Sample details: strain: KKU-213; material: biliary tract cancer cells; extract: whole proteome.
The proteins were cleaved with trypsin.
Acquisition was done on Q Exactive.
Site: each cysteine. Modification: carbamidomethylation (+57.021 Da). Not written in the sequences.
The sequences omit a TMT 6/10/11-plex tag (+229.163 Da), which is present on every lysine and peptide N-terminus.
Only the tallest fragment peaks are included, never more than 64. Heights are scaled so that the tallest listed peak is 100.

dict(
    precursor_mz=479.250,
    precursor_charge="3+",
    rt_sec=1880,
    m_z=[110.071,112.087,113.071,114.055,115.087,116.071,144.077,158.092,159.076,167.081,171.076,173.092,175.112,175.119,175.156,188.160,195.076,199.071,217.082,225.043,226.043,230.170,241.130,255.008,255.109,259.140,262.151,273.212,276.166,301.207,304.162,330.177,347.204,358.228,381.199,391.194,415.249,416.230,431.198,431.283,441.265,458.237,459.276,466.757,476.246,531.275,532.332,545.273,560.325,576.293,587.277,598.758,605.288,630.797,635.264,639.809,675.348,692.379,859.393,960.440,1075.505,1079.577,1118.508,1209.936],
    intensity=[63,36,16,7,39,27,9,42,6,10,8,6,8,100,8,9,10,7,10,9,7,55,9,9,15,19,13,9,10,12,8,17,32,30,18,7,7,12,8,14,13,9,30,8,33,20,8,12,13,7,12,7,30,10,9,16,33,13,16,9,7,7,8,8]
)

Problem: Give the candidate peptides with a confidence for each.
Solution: {"AGTTDREEATR": "99%"}

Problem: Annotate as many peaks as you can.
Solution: 112.087 imm. R-NH3 | 158.092 y1-NH3+ | 159.076 GT internal | 173.092 AT internal | 175.119 y1+ | 199.071 TD-H2O internal | 217.082 TD internal | 230.170 tag ion | 259.140 y2-NH3+ | 273.212 a1+ | 276.166 y2+ | 301.207 b1+ | 330.177 y3-NH3+ | 347.204 y3+ | 358.228 b2+ | 381.199 y6++ | 416.230 b6++ | 431.283 a3+ | 441.265 b3-H2O+ | 458.237 y4-H2O+ | 459.276 b3+ | 476.246 y4+ | 532.332 a4+ | 545.273 b8++ | 560.325 b4+ | 587.277 y5-H2O+ | 605.288 y5+ | 675.348 b5+ | 859.393 y7-NH3+ | 960.440 y8-NH3+ | 1118.508 y10-NH3+

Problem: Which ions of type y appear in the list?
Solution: y1, y2, y3, y4, y5 and y6.

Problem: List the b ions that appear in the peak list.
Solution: b1, b2, b3, b4, b5, b6 and b8.